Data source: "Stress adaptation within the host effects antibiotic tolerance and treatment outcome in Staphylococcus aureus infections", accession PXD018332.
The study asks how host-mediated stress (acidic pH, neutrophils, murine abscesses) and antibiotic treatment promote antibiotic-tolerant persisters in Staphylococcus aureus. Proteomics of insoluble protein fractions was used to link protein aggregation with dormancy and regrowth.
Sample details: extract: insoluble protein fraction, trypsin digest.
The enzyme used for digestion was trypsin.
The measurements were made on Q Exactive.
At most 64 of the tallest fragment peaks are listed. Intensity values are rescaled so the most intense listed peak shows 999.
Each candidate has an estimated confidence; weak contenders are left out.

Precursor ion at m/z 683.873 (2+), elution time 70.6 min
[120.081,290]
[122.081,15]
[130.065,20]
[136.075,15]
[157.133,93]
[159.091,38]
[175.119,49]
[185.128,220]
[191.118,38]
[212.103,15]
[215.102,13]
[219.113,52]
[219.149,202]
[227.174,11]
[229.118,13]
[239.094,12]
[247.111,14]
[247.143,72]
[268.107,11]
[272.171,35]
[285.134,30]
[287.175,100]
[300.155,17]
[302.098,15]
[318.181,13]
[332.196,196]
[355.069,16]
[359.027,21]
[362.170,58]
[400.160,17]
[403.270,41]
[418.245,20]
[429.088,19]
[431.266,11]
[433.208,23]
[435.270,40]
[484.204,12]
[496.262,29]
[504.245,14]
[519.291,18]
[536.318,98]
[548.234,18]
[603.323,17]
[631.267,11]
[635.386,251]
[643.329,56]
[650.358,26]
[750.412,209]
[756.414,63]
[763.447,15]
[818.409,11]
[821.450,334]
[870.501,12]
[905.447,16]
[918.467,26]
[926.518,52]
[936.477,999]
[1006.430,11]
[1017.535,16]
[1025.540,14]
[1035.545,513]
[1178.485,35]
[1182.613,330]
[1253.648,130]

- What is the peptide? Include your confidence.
  IAFVDADVTFLR (0.99)

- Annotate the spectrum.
  936.477: y8, 1035.545: y9, 821.450: y7, 1182.613: y10, 120.081: immonium F, 635.386: y5, 185.128: b2, 750.412: y6, 219.149: FV-CO internal, 332.196: b3, 1253.648: y11, 536.318: y4, 157.133: a2, 247.143: FV internal, 362.170: FVD internal, 219.113: AF internal, 175.119: y1, 403.270: a4, 435.270: y3, 191.118: AF-CO internal, 918.467: y8-H2O, 433.208: AFVD internal, 418.245: y3-NH3, 519.291: y4-NH3, 1017.535: y9-H2O, 302.098: DAD internal, 318.181: AFV internal, 215.102: VD internal, 431.266: b4

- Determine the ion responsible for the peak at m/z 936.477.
  The annotation at m/z 936.477 is y8, which stands for the last 8 residues (DADVTFLR), charge 1+.